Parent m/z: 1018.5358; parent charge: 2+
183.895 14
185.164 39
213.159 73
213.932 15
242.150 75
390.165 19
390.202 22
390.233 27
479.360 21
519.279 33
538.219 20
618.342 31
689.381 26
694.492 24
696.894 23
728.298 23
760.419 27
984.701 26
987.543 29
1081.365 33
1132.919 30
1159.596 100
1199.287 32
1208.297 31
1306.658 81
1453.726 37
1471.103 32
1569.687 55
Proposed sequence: LVLQEFFGDNLAAVEAATK
Reliability: 0.99
Modified residues: none; Molecular formula: C93H146N22O29; Monoisotopic mass: 2035.0626 Da; Mass error: -2.7 ppm; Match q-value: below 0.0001; From protein: Spectrin beta chain (A0A3Q0KNV9); Position in protein: 443-461; Precursor neutral mass: 2035.057 Da; Order not fixed by the main ion series: L1-V2, L3-E5, G8-D9, N10-L11, A16-K19
Peaks accounted for: a2 185.164, b2 213.159, internal LQ 242.150, y4 390.233, y5 519.279, y6 618.342, y7 689.381, y8 760.419, y10 987.543, y12 1159.596, y13 1306.658, y14 1453.726

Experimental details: Organism: Schistosoma mansoni. Sample conditions: material: esophageal fragment of adult worm; time: adult, 45 days after mouse infection. The proteins had been digested by trypsin. Spectrometer: Q Exactive HF.